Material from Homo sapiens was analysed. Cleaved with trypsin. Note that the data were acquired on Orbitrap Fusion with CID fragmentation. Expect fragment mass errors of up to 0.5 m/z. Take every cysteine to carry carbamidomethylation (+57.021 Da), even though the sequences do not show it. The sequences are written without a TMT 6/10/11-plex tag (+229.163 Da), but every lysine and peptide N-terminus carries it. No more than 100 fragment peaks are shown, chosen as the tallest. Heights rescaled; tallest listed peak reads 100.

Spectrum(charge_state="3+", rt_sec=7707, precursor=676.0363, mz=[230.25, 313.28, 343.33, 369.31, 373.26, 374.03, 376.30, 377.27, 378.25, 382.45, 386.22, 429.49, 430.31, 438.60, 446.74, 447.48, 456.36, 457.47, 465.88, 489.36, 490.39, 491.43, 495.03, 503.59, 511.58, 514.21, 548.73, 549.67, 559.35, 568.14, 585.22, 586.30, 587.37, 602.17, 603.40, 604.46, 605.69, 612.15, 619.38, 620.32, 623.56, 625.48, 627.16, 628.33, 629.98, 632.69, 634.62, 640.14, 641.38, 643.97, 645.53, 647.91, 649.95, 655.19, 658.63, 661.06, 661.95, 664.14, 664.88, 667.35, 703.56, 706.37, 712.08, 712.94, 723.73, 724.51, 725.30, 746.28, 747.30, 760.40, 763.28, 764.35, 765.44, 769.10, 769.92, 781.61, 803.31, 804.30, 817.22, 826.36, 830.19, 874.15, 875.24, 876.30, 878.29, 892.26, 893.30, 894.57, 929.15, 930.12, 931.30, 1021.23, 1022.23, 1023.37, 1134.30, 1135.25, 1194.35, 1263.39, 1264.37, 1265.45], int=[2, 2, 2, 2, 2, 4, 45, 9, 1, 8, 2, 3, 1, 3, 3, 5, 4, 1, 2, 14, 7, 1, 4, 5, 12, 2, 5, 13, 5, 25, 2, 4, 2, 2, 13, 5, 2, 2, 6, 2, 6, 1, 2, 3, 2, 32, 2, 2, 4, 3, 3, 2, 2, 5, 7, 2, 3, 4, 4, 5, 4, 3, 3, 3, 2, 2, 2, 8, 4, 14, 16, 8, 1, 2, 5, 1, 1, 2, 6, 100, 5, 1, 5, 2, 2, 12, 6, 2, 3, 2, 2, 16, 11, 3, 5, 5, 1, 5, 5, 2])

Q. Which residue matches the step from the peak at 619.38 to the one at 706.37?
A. The observed gap, 86.99, agrees with the residue mass of serine (S), 87.03.

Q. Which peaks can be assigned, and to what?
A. 376.30 (y1+), 489.36 (y2+), 603.40 (y3+), 456.36 (b2+), 619.38 (b3+), 706.37 (b4+), 1021.23 (b7+), 511.58 (b7++), 826.36 (b12++), 585.22 (y3-H2O+), 760.40 (b11-H2O++), 382.45 (y4++ or b5++), 568.14 (y7++ or b8++), 632.69 (y8++ or b9++), 763.28 (y4+ or b5+), 892.26 (y5+ or b6+), 377.27 (y1+ isotope), 457.47 (b2+ isotope), 604.46 (y3+ isotope), 620.32 (b3+ isotope), 1022.23 (b7+ isotope)

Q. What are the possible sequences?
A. IIYSGEELECNLK (prob. 0.99)

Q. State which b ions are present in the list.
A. b2, b3, b4, b7 and b12.

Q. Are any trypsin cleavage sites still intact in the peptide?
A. None.

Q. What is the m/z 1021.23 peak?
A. It is b7+ at m/z 1021.23: the first 7 residues (IIYSGEE), charge 1+.